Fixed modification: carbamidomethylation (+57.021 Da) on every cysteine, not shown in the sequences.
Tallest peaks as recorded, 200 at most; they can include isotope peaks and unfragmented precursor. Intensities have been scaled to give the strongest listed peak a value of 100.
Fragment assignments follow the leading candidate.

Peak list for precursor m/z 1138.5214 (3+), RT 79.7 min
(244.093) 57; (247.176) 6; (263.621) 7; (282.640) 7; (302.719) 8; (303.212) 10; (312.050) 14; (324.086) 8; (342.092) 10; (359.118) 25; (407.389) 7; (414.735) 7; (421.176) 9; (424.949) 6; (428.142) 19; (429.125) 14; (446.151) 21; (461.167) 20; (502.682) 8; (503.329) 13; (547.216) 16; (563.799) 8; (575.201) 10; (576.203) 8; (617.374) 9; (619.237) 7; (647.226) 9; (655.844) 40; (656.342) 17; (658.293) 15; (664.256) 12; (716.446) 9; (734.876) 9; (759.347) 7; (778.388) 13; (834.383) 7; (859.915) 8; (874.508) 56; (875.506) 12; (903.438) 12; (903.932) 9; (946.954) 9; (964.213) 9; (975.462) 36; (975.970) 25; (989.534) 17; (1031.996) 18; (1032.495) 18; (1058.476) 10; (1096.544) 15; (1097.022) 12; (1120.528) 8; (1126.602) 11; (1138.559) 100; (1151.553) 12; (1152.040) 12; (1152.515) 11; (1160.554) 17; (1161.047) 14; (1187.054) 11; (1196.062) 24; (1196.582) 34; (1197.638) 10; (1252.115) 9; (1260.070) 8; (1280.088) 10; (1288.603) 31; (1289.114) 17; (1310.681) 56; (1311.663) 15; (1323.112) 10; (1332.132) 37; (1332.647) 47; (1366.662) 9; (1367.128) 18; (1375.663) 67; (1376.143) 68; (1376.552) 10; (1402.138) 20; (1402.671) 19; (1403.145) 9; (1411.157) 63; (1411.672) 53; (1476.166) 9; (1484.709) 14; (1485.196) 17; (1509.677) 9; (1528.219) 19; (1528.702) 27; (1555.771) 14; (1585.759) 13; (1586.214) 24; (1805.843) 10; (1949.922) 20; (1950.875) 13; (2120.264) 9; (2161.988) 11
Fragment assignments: 303.21 (y2 +RK); 503.33 (y4 +SL); 617.37 (y5 +N); 716.45 (y6 +V); 874.51 (y8 +GT); 989.53 (y9 +D); 1126.60 (y10 +H); 563.80 (y10^2); 1310.68 (y12 +PS); 655.84 (y12^2); 734.88 (y14^2 +GT); 1555.77 (y15 +S); 778.39 (y15^2); 859.92 (y16^2 +Y); 1805.84 (y17 +S); 903.44 (y17^2); 946.95 (y18^2 +S); 1949.92 (y19 +G); 975.46 (y19^2); 1032.00 (y20^2 +L); 1096.54 (y21^2 +E); 1160.55 (y22^2 +Q); 1196.06 (y23^2 +A); 1288.60 (y25^2 +GQ); 1332.13 (y26^2 +S); 1375.66 (y27^2 +S); 1411.16 (y28^2 +A); 1484.71 (y29^2 +F); 1528.22 (y30^2 +S); 1585.76 (y31^2 +D); 244.09 (b2 +NE); 359.12 (b3 +D); 446.15 (b4 +S); 664.26 (b6 +FA); 1196.58 (y11-NH3); 1151.55 (y22-H2O^2); 1152.04 (y22-NH3^2); 1187.05 (y23-H2O^2); 1280.09 (y25-NH3^2); 1323.11 (y26-H2O^2); 1366.66 (y27-H2O^2); 1367.13 (y27-NH3^2); 1402.14 (y28-H2O^2); 1402.67 (y28-NH3^2); 1476.17 (y29-NH3^2); 342.09 (b3-NH3); 428.14 (b4-H2O); 429.13 (b4-NH3); 575.20 (b5-H2O); 647.23 (b6-NH3); 576.20 (b5-H2O+i); 656.34 (y12^2+i); 875.51 (y8+i); 903.93 (y17^2+i); 975.97 (y19^2+i); 1032.50 (y20^2+i); 1161.05 (y22^2+i); 1289.11 (y25^2+i)
What it could be: {"NEDSFASSGQAQELGSSYSGTPSHDGTVNSLRK": 0.99}
Mods: none | Theoretical neutral mass: 3412.5403 Da | Precursor mass error: +0.6 ppm | Matched intensity: 64% | Cleavages seen: 25 of 32 | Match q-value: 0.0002 | Protein: Major sperm protein (vpr-1, O44782) | Protein's organism: Caenorhabditis elegans | Order taken from the database: N1-E2, G9-Q10, G20-T21, P22-S23, G26-T27, S30-L31, R32-K33

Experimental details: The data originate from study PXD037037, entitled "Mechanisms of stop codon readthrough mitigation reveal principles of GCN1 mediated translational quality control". Organisms in this study: Caenorhabditis elegans and Homo sapiens. enzyme=trypsin. Peptides were fragmented with HCD and the spectra were recorded on Q Exactive HF.